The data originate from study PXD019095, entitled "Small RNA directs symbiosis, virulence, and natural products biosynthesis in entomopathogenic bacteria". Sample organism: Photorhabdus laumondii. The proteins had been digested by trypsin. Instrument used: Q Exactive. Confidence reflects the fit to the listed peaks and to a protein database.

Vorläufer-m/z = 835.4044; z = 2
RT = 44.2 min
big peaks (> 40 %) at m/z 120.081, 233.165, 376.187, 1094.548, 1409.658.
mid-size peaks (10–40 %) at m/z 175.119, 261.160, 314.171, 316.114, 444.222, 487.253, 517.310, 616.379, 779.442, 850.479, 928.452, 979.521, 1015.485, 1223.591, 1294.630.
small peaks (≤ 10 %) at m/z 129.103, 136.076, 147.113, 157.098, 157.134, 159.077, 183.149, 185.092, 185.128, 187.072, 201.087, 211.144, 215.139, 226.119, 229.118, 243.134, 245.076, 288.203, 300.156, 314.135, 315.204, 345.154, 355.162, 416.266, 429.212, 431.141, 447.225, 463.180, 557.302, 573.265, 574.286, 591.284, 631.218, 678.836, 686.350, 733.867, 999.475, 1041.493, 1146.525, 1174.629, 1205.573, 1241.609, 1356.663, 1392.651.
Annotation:
- y1 +R, 175.119
- y2 +I, 288.203
- y3 +Q, 416.266
- y4 +T, 517.310
- y5 +V, 616.379
- y6 +Y, 779.442
- y7 +A, 850.479
- y8 +E, 979.521
- y9 +D, 1094.548
- y10 +E, 1223.591
- y11 +A, 1294.630
- y12 +D, 1409.658
- b2 +FI, 261.160
- b3 +D, 376.187
- b4 +A, 447.225
- y10-H2O, 1205.573
- b4-H2O, 429.212
- a2, 233.165
- int DA-CO, 159.077
- int DA, 187.072
- int AE, 201.087
- int ID, 229.118
- int ED, 245.076
- int IDA, 300.156
- int DAE, 316.114
- int DAED, 431.141
- imm(F), 120.081
- imm(Y), 136.076
Best match: FIDAEDEAYVTQIR (confident, 99%)
Molecular formula: C74H112N18O26 | Calculated monoisotopic mass: 1668.7995 Da | Error: -3.2 ppm | Explained intensity: 73% | Backbone bonds with an ion: 12 of 13 | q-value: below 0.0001 | Taxon: Photorhabdus laumondii | Neutral mass: 1668.794 Da
Likely co-fragmented peptide: SPEPLMSPAWSPDGAK (2+, m/z 835.40): y1 147.113, b2 185.092, b3 314.135, y5 487.253, y6 574.286, y9 928.452, y10 1015.485, y11 1146.525, y13 1356.663